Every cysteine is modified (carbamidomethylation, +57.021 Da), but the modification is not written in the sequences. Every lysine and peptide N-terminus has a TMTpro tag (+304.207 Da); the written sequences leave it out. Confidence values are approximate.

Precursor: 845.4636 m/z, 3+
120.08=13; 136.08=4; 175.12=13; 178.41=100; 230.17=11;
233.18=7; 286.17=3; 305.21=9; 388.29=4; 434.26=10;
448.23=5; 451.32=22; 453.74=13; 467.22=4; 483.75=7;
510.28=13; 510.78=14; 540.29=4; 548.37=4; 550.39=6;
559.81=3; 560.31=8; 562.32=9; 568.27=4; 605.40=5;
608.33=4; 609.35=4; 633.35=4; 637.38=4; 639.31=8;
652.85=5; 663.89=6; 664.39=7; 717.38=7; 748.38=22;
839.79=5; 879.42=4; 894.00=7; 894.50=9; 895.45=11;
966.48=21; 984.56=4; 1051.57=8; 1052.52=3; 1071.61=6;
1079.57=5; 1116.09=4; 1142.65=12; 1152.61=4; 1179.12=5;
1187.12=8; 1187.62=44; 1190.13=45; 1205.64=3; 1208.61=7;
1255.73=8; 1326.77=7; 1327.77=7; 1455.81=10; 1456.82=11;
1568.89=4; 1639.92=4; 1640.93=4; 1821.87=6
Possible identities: {"EQADFAIEALAKATYER": "moderate, 70%", "EQADFALEALAKATYER": "very low, 30%"}
These differ only by I and L, which have the same mass.
Fragment ions (top candidate): 748.38 b4, 966.48 b6, 120.08 immonium F, 175.12 y1, 1142.65 y7, 895.45 b5, 1456.82 y10 isotope, 434.26 b1, 1455.81 y10, 562.32 b2, 894.50 y13(2+) isotope, 305.21 tag ion, 1255.73 y8, 639.31 y5, 1327.77 y9 isotope, 1208.61 b8, 1326.77 y9, 664.39 y9(2+) isotope, 894.00 y13(2+), 1071.61 y6, 663.89 y9(2+), 1079.57 b7, 605.40 KAT internal, 839.79 p-17(3+), 568.27 y4, 1568.89 y11, 1640.93 y12 isotope, 633.35 b3, 467.22 y3, 136.08 immonium Y, 1639.92 y12

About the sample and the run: Sample source (organism): Homo sapiens. Proteins were subjected to digestion with trypsin. Spectra were acquired by HCD fragmentation; the instrument was Orbitrap Fusion Lumos.